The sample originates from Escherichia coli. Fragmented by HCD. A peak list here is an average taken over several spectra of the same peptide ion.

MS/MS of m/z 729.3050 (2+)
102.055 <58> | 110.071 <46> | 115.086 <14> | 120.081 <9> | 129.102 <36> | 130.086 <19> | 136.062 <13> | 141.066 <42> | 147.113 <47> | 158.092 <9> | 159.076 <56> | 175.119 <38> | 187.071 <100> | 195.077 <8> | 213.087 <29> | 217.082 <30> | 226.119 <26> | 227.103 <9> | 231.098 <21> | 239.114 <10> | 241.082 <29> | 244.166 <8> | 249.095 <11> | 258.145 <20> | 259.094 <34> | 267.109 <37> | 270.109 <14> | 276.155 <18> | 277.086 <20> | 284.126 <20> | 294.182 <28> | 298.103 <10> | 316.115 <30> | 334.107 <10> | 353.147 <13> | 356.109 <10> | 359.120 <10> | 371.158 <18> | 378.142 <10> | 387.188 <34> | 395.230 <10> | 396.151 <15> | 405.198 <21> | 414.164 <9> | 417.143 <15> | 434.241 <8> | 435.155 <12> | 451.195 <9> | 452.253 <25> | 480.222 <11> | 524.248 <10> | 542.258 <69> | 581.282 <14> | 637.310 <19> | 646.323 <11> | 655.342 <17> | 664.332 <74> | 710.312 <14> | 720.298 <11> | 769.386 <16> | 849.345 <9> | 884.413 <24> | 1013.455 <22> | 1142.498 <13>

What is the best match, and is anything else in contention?
ADEEEN[+0.9840]NLHEEK (confidence 90%); ADEEENN[+0.9840]LHEEK (confidence 5%)
The peaks do not settle the modification site.

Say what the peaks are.
b2 187.071, y4 542.258, E immonium 102.055, a2 159.076, y1 147.113, H immonium 110.071, internal-HE 267.109, y1-H2O 129.102, y3-H2O 387.188, internal-EE 259.094, b3 316.115, internal-EE-H2O 241.082, y7 884.413, y8 1013.455, internal-EE-CO 231.098, y3 405.198, y2-H2O 258.145, y1-NH3 130.086, y2 276.155, y5 655.342, y6 769.386, internal-HEE 396.151, y9 1142.498, internal-N[+0.9840]NLH 480.222, precursor-H2O 2+ 720.298, internal-HE-H2O 249.095, y4-H2O 524.248, internal-HE-CO 239.114, b3-H2O 298.103, internal-EN[+0.9840]N 359.120, internal-HEE-H2O 378.142

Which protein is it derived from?
Formate dehydrogenase-O iron-sulfur subunit (fdoH, P0AAJ5), residues 284 to 295.